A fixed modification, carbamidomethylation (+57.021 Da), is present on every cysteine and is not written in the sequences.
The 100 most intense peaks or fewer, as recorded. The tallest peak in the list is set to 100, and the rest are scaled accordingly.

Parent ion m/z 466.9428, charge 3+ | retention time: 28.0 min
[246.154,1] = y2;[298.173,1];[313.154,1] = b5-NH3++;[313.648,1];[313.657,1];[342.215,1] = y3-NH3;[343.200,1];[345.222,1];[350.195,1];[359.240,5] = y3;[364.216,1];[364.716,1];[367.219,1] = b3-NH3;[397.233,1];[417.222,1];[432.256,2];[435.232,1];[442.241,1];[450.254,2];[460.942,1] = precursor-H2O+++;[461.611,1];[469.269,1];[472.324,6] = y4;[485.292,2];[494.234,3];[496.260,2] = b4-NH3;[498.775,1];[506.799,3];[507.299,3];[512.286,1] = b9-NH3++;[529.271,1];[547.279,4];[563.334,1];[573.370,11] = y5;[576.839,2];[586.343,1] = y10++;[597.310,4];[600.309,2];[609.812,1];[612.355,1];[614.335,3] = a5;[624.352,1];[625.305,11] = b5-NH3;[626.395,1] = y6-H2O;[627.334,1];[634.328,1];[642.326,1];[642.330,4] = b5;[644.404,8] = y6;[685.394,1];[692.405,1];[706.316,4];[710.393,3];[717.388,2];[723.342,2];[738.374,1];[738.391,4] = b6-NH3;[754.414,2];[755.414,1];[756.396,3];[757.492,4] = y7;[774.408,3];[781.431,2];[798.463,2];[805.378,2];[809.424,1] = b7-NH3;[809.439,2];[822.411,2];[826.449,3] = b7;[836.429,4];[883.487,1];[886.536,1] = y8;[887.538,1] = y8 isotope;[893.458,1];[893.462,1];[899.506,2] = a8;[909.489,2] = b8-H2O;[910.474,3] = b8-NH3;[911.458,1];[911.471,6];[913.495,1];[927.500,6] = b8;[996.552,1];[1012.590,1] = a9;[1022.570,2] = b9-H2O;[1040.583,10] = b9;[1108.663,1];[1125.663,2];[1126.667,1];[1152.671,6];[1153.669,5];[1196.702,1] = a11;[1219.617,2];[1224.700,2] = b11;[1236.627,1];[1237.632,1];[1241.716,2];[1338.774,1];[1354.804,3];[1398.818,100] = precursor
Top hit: ARREEIATLIAR [99%]
Modified residues: none | Formula: C59H107N21O18 | Precursor mass error: -2.7 ppm | Matched intensity: 63% | Protein match: N-succinylglutamate 5-semialdehyde dehydrogenase 1 (astD1, Q9AAL5) | Position in protein: 63-74 | Organism: Caulobacter vibrioides

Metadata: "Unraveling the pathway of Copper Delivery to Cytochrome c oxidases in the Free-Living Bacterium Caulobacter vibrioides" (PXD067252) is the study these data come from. Source species: Caulobacter vibrioides NA1000. Recorded for this sample: strain: NA1000; material: whole cells. The protease here was trypsin. Measurements were performed with timsTOF Pro as the instrument.